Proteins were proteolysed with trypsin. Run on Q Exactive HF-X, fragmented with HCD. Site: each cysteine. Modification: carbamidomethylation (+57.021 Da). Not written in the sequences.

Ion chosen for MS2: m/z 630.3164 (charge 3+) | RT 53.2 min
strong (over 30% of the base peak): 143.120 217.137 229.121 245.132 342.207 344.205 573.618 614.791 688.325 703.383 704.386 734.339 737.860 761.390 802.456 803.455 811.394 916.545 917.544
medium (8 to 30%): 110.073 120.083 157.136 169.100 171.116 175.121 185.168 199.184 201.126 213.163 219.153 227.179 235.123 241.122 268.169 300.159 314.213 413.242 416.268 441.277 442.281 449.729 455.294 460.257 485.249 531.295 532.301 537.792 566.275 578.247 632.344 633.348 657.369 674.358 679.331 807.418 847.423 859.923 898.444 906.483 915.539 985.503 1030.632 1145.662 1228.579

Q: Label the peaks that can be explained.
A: 175.121 (y1) | 460.257 (y4) | 674.358 (y6) | 761.390 (y7) | 898.444 (y8) | 449.729 (y8^2) | 485.249 (y9^2) | 1228.579 (y12) | 614.791 (y12^2) | 688.325 (y13^2) | 737.860 (y14^2) | 811.394 (y15^2) | 859.923 (y16^2) | 573.618 (y16^3) | 171.116 (b2) | 268.169 (b3) | 143.120 (a2) | 110.073 (Imm-H) | 120.083 (Imm-F)

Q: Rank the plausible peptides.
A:
1) GIPFVFGSDAHSVDEVGR (prob. 90%)
Likely interfering peptide: IDILVATDVAAR [z=2] - 229.121 (b2) | 342.207 (b3) | 416.268 (y4) | 455.294 (b4) | 531.295 (y5) | 632.344 (y6) | 703.383 (y7) | 802.456 (y8) | 915.539 (y9)